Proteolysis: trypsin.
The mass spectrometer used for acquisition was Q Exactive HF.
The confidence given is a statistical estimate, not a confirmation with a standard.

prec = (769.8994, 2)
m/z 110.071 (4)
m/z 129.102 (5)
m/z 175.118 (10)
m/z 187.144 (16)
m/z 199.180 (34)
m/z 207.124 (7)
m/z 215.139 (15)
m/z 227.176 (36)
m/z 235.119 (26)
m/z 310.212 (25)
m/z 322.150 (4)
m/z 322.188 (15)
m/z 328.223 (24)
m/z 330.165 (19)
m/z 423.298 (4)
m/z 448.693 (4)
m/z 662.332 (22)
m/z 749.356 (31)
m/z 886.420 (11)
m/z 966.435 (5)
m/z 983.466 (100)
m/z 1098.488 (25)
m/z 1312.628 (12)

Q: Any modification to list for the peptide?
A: No, nothing to report.

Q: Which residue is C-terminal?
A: Arginine, symbol R.

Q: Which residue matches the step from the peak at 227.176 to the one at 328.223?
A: The step is 101.047; threonine (T) has residue mass 101.048 and matches it.

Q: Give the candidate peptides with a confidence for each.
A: LLTIDPHSPNEFR
Match probability: 0.99

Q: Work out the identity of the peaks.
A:
- y1+ +R, 175.118
- y2+ +F, 322.188
- y5+ +PNE, 662.332
- y6+ +S, 749.356
- y7+ +H, 886.420
- y8+ +P, 983.466
- y9+ +D, 1098.488
- y11+ +TI, 1312.628
- b2+ +LL, 227.176
- b3+ +T, 328.223
- y8-NH3+, 966.435
- b3-H2O+, 310.212
- b4-H2O+, 423.298
- a2+, 199.180
- internal LT-CO, 187.144
- internal PH-CO, 207.124
- internal LT, 215.139
- internal PH, 235.119
- internal PHS, 322.150
- internal TID, 330.165
- imm(H), 110.071